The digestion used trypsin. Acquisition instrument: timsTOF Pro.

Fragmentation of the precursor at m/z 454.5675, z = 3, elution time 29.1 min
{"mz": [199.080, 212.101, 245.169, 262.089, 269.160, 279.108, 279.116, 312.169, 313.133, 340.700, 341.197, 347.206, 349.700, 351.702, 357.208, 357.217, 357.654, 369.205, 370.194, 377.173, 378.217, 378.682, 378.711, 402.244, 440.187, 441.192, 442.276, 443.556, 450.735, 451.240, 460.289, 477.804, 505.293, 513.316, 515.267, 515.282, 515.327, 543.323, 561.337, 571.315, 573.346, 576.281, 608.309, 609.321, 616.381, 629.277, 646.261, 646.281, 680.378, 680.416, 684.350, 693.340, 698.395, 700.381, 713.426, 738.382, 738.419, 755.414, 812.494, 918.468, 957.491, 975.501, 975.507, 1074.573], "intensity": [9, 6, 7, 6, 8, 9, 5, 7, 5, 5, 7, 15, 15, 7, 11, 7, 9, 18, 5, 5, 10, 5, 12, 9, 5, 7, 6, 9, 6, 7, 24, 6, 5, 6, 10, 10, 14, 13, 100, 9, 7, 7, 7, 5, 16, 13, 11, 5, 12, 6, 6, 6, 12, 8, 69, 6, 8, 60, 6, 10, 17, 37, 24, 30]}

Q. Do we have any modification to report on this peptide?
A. No modification to report.

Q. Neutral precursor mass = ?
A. Computed: 1360.681 Da. Method: (m/z − 1.00728) × 3.

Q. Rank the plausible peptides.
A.
1) WTVGYGHTLTAR (90%)

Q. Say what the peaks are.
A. 340.70: y6-H2O^2+, 347.21: y3, 349.70: y6^2+, 369.21: y7-H2O^2+, 378.22: y7^2+, 442.28: y4-H2O, 450.74: y8-H2O^2+, 451.24: y8-H2O^2+ M+1, 460.29: y4, 543.32: y5-H2O, 561.34: y5, 680.38: y6-H2O, 698.40: y6, 738.38: y7-NH3, 755.41: y7, 918.47: y8, 957.49: y9-H2O, 975.50: y9, 1074.57: y10

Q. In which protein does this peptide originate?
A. Lysozyme (spmX, A0A0H3C9Y4), residues 33 to 44.

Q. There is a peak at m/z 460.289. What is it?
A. mz=460.289; ion=y4; description=the last 4 residues (LTAR), charge 1+

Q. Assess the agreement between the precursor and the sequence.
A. Computed m/z 454.5702, giving -5.9 ppm error.